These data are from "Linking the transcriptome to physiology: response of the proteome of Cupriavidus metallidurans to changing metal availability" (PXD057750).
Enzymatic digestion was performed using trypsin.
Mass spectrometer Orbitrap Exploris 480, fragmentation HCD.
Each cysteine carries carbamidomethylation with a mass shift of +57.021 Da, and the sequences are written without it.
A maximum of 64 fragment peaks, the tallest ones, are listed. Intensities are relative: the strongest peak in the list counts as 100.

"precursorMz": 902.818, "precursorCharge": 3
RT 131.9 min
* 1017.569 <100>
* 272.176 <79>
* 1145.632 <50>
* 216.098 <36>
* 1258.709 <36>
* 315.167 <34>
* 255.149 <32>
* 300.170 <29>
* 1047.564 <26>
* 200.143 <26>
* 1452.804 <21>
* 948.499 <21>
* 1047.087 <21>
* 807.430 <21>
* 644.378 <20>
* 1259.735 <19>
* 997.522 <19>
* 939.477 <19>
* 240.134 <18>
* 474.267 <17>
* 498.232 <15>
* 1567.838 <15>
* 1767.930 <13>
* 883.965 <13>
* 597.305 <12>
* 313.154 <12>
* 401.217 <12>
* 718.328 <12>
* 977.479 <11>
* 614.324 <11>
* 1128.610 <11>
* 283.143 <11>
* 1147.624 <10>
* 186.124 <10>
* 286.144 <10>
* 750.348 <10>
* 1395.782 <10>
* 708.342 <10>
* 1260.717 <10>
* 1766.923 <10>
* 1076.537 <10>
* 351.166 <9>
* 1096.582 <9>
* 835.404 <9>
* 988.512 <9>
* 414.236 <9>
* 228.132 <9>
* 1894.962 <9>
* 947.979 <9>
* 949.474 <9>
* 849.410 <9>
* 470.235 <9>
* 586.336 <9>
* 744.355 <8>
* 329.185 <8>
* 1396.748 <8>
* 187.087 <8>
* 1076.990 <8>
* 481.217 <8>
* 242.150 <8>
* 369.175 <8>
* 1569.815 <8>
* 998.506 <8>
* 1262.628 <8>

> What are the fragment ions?
474.267: y4
644.378: y6
807.430: y7
1017.569: y9
1145.632: y10
1258.709: y11
1395.782: y12
1452.804: y13
1567.838: y14
1766.923: y16
883.965: y16(2+)
1894.962: y17
947.979: y17(2+)
997.522: y18(2+)
1096.582: y20(2+)
300.170: b2
401.217: b3
614.324: b5
1128.610: y10-17
939.477: y17-17(2+)
988.512: y18-18(2+)
498.232: b4-17
597.305: b5-17
272.176: a2
586.336: a5
216.098: int TN
228.132: int VQ
242.150: int IQ
315.167: int TNV
414.236: int TNVV
1767.930: y16 13C

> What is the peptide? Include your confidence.
WLTNVVVQAQDGHIQPLYGIGLER
P(correct): 0.99
Competing matches: none

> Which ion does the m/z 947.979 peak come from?
Peak m/z 947.979 -> y17(2+): the last 17 residues (QAQDGHIQPLYGIGLER), charge 2+.

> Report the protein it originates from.
Glycoside hydrolase, family 15 (Rmet_0356, Q1LRI4), residues 316 to 339.